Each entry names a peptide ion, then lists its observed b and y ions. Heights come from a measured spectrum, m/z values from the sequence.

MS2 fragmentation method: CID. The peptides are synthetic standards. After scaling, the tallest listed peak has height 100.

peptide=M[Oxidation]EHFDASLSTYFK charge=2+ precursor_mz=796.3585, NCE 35
(277.085;2) [b2+]
(294.181;6) [y2+]
(374.142;1) [b6++]
(414.144;10) [b3+]
(417.658;1) [b7++]
(423.224;1) [y7++]
(457.245;6) [y3+]
(474.200;1) [b8++]
(516.256;1) [y9++]
(517.716;1) [b9++]
(558.292;6) [y4+]
(561.213;8) [b4+]
(568.240;1) [b10++]
(645.324;12) [y5+]
(649.772;5) [b11++]
(658.320;100) [y11++]
(676.240;12) [b5+]
(722.841;1) [y12++]
(723.306;1) [b12++]
(747.277;24) [b6+]
(758.408;7) [y6+]
(834.309;4) [b7+]
(845.440;14) [y7+]
(916.477;21) [y8+]
(947.393;6) [b8+]
(1031.504;37) [y9+]
(1034.425;3) [b9+]
(1135.472;3) [b10+]
(1178.573;39) [y10+]
(1298.536;7) [b11+]
(1315.632;8) [y11+]
(1444.674;1) [y12+]
(1445.604;6) [b12+]

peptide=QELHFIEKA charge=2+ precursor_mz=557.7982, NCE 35
(218.150;45) [y2+]
(258.108;33) [b2+]
(304.176;17) [y5++]
(328.164;22) [b5++]
(347.193;59) [y3+]
(371.193;53) [b3+]
(384.706;13) [b6++]
(429.248;27) [y7++]
(449.227;24) [b7++]
(460.277;51) [y4+]
(508.251;36) [b4+]
(607.345;37) [y5+]
(655.320;38) [b5+]
(744.404;29) [y6+]
(768.404;100) [b6+]
(857.488;41) [y7+]
(897.446;82) [b7+]

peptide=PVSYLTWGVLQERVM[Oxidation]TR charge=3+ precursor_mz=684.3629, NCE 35
(197.128;1) [b2+]
(212.105;1) [y3++]
(276.167;1) [y2+]
(284.160;1) [b3+]
(339.689;1) [y5++]
(404.211;1) [y6++]
(423.202;1) [y3+]
(447.224;2) [b4+]
(468.240;1) [y7++]
(522.270;1) [y4+]
(524.782;2) [y8++]
(560.308;2) [b5+]
(574.316;2) [y9++]
(602.827;4) [y10++]
(661.356;2) [b6+]
(678.372;4) [y5+]
(695.867;8) [y11++]
(746.390;22) [y12++]
(802.932;14) [y13++]
(807.414;1) [y6+]
(847.435;1) [b7+]
(884.464;12) [y14++]
(888.461;1) [b15++]
(904.456;1) [b8+]
(927.980;100) [y15++]
(935.473;1) [y7+]
(938.985;1) [b16++]
(977.514;8) [y16++]
(1003.525;1) [b9+]
(1048.557;1) [y8+]
(1116.609;1) [b10+]
(1147.625;1) [y9+]
(1204.647;1) [y10+]
(1244.667;1) [b11+]
(1373.710;1) [b12+]

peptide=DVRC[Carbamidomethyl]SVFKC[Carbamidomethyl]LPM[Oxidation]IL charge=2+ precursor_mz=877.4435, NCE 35
(245.186;1) [y2+]
(371.204;3) [b3+]
(392.221;1) [y3+]
(489.274;26) [y4+]
(496.753;1) [b8++]
(519.280;1) [y8++]
(531.234;2) [b4+]
(576.768;1) [b9++]
(602.358;8) [y5+]
(612.330;1) [y10++]
(618.266;5) [b5+]
(633.310;4) [b10++]
(681.836;3) [b11++]
(717.335;18) [b6+]
(755.354;12) [b12++]
(762.389;12) [y6+]
(770.396;6) [y12++]
(811.896;22) [b13++]
(819.930;100) [y13++]
(864.403;19) [b7+]
(890.484;4) [y7+]
(992.498;30) [b8+]
(1037.552;7) [y8+]
(1136.621;2) [y9+]
(1152.529;6) [b9+]
(1223.653;1) [y10+]
(1265.613;53) [b10+]
(1362.666;1) [b11+]
(1383.683;1) [y11+]
(1509.701;1) [b12+]
(1622.785;1) [b13+]

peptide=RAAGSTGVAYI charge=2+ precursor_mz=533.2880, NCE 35
(222.122;1) [b5++]
(228.146;1) [b2+]
(295.165;20) [y2+]
(299.183;1) [b3+]
(301.156;1) [b7++]
(350.690;2) [b8++]
(356.204;1) [b4+]
(366.202;8) [y3+]
(386.209;18) [b9++]
(443.236;2) [b5+]
(465.271;1) [y4+]
(467.741;100) [b10++]
(522.292;1) [y5+]
(544.284;1) [b6+]
(601.305;1) [b7+]
(623.340;1) [y6+]
(700.374;22) [b8+]
(710.372;1) [y7+]
(767.393;1) [y8+]
(771.411;54) [b9+]
(838.430;1) [y9+]
(909.468;1) [y10+]
(934.474;13) [b10+]

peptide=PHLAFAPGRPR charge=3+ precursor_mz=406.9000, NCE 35
(175.119;2) [y1+]
(214.640;4) [y3++]
(235.119;33) [b2+]
(243.151;1) [y4++]
(272.172;1) [y2+]
(283.658;1) [b5++]
(291.677;3) [y5++]
(319.176;1) [b6++]
(327.196;2) [y6++]
(348.203;3) [b3+]
(367.703;1) [b7++]
(396.214;3) [b8++]
(400.730;22) [y7++]
(419.240;1) [b4+]
(428.273;17) [y3+]
(436.248;19) [y8++]
(474.264;1) [b9++]
(485.294;1) [y4+]
(492.791;100) [y9++]
(561.320;11) [y10++]
(566.309;5) [b5+]
(582.347;1) [y5+]
(637.346;1) [b6+]
(653.384;1) [y6+]
(791.420;1) [b8+]
(800.453;1) [y7+]
(871.490;1) [y8+]

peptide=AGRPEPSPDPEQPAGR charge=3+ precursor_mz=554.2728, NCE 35
(175.119;2) [y1+]
(191.614;1) [b4++]
(200.619;2) [y4++]
(232.140;2) [y2+]
(256.135;3) [b5++]
(264.648;2) [y5++]
(285.167;3) [b3+]
(303.178;16) [y3+]
(329.169;1) [y6++]
(348.177;9) [b7++]
(377.696;97) [y7++]
(382.220;1) [b4+]
(396.704;3) [b8++]
(400.230;40) [y4+]
(435.209;1) [y8++]
(454.217;33) [b9++]
(483.736;100) [y9++]
(502.743;9) [b10++]
(511.262;13) [b5+]
(527.252;4) [y10++]
(528.289;21) [y5+]
(567.265;16) [b11++]
(575.778;8) [y11++]
(608.315;2) [b6+]
(631.294;50) [b12++]
(640.299;1) [y12++]
(657.331;5) [y6+]
(679.820;2) [b13++]
(688.826;2) [y13++]
(695.347;80) [b7+]
(715.339;4) [b14++]
(743.850;2) [b15++]
(754.384;46) [y7+]
(766.876;2) [y14++]
(792.400;1) [b8+]
(795.387;1) [y15++]
(869.411;4) [y8+]
(907.427;43) [b9+]
(966.464;5) [y9+]
(1004.480;1) [b10+]
(1053.496;1) [y10+]
(1133.522;2) [b11+]
(1150.549;1) [y11+]
(1261.581;1) [b12+]
(1376.644;1) [y13+]

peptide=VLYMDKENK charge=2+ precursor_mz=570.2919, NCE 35
(213.160;15) [b2+]
(259.650;1) [y4++]
(261.156;15) [y2+]
(317.164;1) [y5++]
(376.223;10) [b3+]
(382.684;1) [y6++]
(390.198;3) [y3+]
(440.218;1) [b7++]
(464.216;100) [y7++]
(497.239;1) [b8++]
(507.264;1) [b4+]
(518.293;17) [y4+]
(520.758;25) [y8++]
(622.291;8) [b5+]
(633.320;20) [y5+]
(750.385;2) [b6+]
(764.361;35) [y6+]
(879.428;22) [b7+]
(927.424;83) [y7+]
(993.471;5) [b8+]
(1040.508;3) [y8+]

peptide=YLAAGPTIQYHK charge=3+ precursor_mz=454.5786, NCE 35
(142.589;1) [y2++]
(147.113;1) [y1+]
(277.155;57) [b2+]
(284.172;1) [y2+]
(288.150;1) [y4++]
(344.692;1) [y5++]
(348.192;9) [b3+]
(395.216;1) [y6++]
(419.229;3) [b4+]
(443.743;6) [y7++]
(447.235;1) [y3+]
(472.253;17) [y8++]
(476.250;1) [b5+]
(507.772;15) [y9++]
(543.291;100) [y10++]
(573.303;1) [b6+]
(575.294;3) [y4+]
(599.833;37) [y11++]
(608.311;2) [b11++]
(674.351;1) [b7+]
(688.378;1) [y5+]
(787.435;1) [b8+]
(789.425;1) [y6+]
(886.478;1) [y7+]
(915.493;1) [b9+]
(943.500;1) [y8+]
(1014.537;1) [y9+]

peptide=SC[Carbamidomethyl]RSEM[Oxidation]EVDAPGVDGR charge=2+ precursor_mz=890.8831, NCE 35
(347.167;1) [y3+]
(404.171;2) [b3+]
(443.225;1) [y9++]
(446.236;1) [y4+]
(491.203;2) [b4+]
(498.200;1) [b8++]
(503.257;5) [y5+]
(555.713;1) [b9++]
(591.232;1) [b10++]
(600.310;9) [y6+]
(620.246;6) [b5+]
(639.758;2) [b11++]
(671.347;100) [y7+]
(689.301;3) [y13++]
(767.281;4) [b6+]
(767.352;4) [y14++]
(775.317;7) [b14++]
(786.374;3) [y8+]
(847.367;8) [y15++]
(885.442;1) [y9+]
(896.324;1) [b7+]
(995.392;2) [b8+]
(1014.485;2) [y10+]
(1110.419;78) [b9+]
(1161.521;5) [y11+]
(1181.456;5) [b10+]
(1278.509;2) [b11+]
(1290.563;1) [y12+]
(1335.530;1) [b12+]
(1377.595;3) [y13+]
(1434.599;1) [b13+]
(1533.696;1) [y14+]
(1549.626;19) [b14+]
(1606.647;1) [b15+]

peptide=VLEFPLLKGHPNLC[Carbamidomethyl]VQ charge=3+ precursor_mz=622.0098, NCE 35
(213.160;4) [b2+]
(246.145;2) [y2+]
(342.202;2) [b3+]
(406.175;1) [y3+]
(489.271;2) [b4+]
(499.308;1) [b9++]
(519.260;1) [y4+]
(526.769;1) [y9++]
(567.837;1) [b10++]
(583.311;1) [y10++]
(586.324;1) [b5+]
(616.364;1) [b11++]
(633.302;1) [y5+]
(639.853;1) [y11++]
(673.385;1) [b12++]
(688.379;7) [y12++]
(699.408;1) [b6+]
(729.927;3) [b13++]
(730.355;3) [y6+]
(761.914;11) [y13++]
(809.942;29) [b14++]
(812.492;1) [b7+]
(826.435;61) [y14++]
(859.477;100) [b15++]
(882.977;5) [y15++]
(924.436;1) [y8+]
(940.587;1) [b8+]
(997.608;1) [b9+]
(1052.531;1) [y9+]
(1134.667;1) [b10+]
(1231.720;1) [b11+]
(1278.699;1) [y11+]
(1345.763;1) [b12+]

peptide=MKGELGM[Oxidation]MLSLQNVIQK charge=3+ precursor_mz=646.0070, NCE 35
(244.166;3) [y4++]
(260.143;3) [b2+]
(275.171;8) [y2+]
(280.149;1) [b5++]
(301.187;2) [y5++]
(317.164;1) [b3+]
(365.216;6) [y6++]
(388.255;23) [y3+]
(421.758;8) [y7++]
(446.207;4) [b4+]
(447.698;6) [b8++]
(465.274;15) [y8++]
(487.324;11) [y4+]
(504.240;28) [b9++]
(521.816;11) [y9++]
(547.756;14) [b10++]
(559.291;7) [b5+]
(587.337;6) [y10++]
(601.367;36) [y5+]
(604.298;17) [b11++]
(616.312;6) [b6+]
(660.854;2) [y11++]
(668.327;19) [b12++]
(689.365;6) [y12++]
(725.349;10) [b13++]
(729.425;52) [y6+]
(763.348;11) [b7+]
(774.883;30) [b14++]
(810.428;1) [y14++]
(831.425;24) [b15++]
(838.939;9) [y15++]
(842.509;17) [y7+]
(894.388;12) [b8+]
(895.454;100) [b16++]
(902.987;2) [y16++]
(929.541;48) [y8+]
(1007.472;10) [b9+]
(1042.625;5) [y9+]
(1094.504;8) [b10+]
(1173.666;1) [y10+]
(1207.588;3) [b11+]
(1320.701;1) [y11+]
(1449.690;1) [b13+]
(1661.842;1) [b15+]

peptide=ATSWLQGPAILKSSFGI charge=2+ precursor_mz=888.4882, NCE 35
(260.124;2) [b3+]
(336.192;8) [y3+]
(423.224;5) [y4+]
(446.203;7) [b4+]
(468.282;3) [y9++]
(510.256;9) [y5+]
(545.319;12) [y11++]
(559.287;20) [b5+]
(609.348;7) [y12++]
(638.351;55) [y6+]
(677.380;12) [b13++]
(687.346;29) [b6+]
(720.896;9) [b14++]
(744.367;26) [b7+]
(751.435;87) [y7+]
(758.930;46) [y14++]
(794.430;47) [b15++]
(802.446;62) [y15++]
(822.941;74) [b16++]
(841.420;14) [b8+]
(864.519;33) [y8+]
(912.457;9) [b9+]
(935.556;6) [y9+]
(1025.542;37) [b10+]
(1032.609;50) [y10+]
(1089.630;100) [y11+]
(1138.625;28) [b11+]
(1217.689;35) [y12+]
(1266.720;15) [b12+]
(1330.773;18) [y13+]
(1353.753;14) [b13+]
(1440.785;28) [b14+]
(1516.852;11) [y14+]
(1587.853;3) [b15+]
(1603.884;13) [y15+]
(1644.874;1) [b16+]
(1704.932;1) [y16+]